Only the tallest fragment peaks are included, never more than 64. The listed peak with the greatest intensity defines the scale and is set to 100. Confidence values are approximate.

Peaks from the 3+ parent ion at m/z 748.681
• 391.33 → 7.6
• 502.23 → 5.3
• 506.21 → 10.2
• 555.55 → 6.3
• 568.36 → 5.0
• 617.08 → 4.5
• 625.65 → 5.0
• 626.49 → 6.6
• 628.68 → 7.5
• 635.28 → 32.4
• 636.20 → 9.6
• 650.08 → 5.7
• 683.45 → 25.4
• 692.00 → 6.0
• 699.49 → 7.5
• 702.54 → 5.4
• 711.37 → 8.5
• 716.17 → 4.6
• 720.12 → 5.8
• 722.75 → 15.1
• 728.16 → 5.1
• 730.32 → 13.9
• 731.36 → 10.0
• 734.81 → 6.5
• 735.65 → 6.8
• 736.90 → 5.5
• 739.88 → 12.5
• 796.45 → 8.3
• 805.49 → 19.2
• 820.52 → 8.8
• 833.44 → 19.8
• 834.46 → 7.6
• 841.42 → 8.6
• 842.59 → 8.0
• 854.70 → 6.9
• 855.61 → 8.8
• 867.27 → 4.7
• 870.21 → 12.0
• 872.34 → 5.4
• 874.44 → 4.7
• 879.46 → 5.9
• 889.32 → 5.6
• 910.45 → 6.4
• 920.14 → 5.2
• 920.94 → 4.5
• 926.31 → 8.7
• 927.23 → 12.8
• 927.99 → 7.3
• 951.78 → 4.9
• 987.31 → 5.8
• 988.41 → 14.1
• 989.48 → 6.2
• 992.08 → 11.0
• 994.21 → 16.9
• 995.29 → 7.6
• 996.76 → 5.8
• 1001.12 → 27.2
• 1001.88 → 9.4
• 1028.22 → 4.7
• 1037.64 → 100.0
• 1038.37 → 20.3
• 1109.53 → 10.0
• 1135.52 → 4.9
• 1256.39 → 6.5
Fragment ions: [(391.33, "y3+ +FPK"), (506.21, "y4+ +D"), (635.28, "y5+ +E"), (879.46, "y7+ +ML"), (1109.53, "y9+ +DD"), (628.68, "y10++ +F"), (820.52, "y13++ +HVF"), (994.21, "y16++ +FAE"), (1037.64, "y17++ +S"), (841.42, "b8+"), (988.41, "b9+ +F"), (1135.52, "b10+ +F"), (568.36, "b10++"), (683.45, "b12++ +DD"), (805.49, "b14++ +ML"), (870.21, "b15++ +E"), (927.23, "b16++ +D"), (1001.12, "b17++ +F"), (730.32, "y6-H2O+"), (739.88, "b13-H2O++"), (796.45, "b14-H2O++"), (992.08, "b17-H2O++"), (636.20, "y5+ M+1"), (989.48, "b9+ M+1")]
Sequences that fit:
* AVSFAEHVFFDDMLEDFPK (prob. 99%)
Calculated monoisotopic mass: 2243.0245 Da
Residues the ladder does not order: A1-V2, F4-E6, H7-V8, M13-L14, P18-K19

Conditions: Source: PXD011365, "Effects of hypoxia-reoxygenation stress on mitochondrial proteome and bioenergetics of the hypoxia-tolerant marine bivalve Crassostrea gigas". The analysed material came from Magallana gigas. Recorded for this sample: material: gill mitochondria; extract: phosphoprotein-enriched mitochondrial proteins. Proteolysis was carried out with trypsin. Fragment m/z values are accurate only to about 0.5.